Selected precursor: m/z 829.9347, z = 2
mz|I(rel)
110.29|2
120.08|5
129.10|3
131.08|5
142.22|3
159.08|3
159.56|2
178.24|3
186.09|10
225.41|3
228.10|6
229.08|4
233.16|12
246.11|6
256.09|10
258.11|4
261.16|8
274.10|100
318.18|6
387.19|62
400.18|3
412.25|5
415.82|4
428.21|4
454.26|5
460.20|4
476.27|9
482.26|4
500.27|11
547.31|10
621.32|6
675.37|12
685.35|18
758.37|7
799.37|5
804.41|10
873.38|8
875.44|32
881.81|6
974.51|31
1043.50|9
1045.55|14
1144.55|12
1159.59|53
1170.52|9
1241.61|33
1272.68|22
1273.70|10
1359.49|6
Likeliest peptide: [Carbamidomethyl]-TDLINAVAEQADLTK (highly likely)
Modified residues: carbamidomethylation on the N-terminus
Chemical formula: C70H119N19O27
Precursor mass error: +1.5 ppm
Matched intensity: 71%
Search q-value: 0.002
Protein match: DNA-binding protein HU (hup, Q99U17)
Protein positions: 4-18
Organism: Staphylococcus aureus
Residues the ladder does not order: D12-K15
Labelled peaks:
y4	476.27
y5	547.31
y6	675.37
y7	804.41
y8	875.44
y9	974.51
y10	1045.55
y11	1159.59
y12	1272.68
b1	159.08
b2	274.10
b3	387.19
b4	500.27
b6	685.35
y1-H2O	129.10
b2-H2O	256.09
b4-H2O	482.26
a1	131.08
a2	246.11
int NA	186.09
int EQ	258.11
int AEQA	400.18
int LINA	412.25
int VAEQ	428.21

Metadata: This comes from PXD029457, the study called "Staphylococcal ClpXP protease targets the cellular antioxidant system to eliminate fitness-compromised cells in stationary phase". The sample material stems from Staphylococcus aureus. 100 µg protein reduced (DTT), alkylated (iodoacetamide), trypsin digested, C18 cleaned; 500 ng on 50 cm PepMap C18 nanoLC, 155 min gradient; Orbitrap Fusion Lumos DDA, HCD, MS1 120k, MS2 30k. Cleaved with trypsin. Run on Orbitrap Fusion Lumos.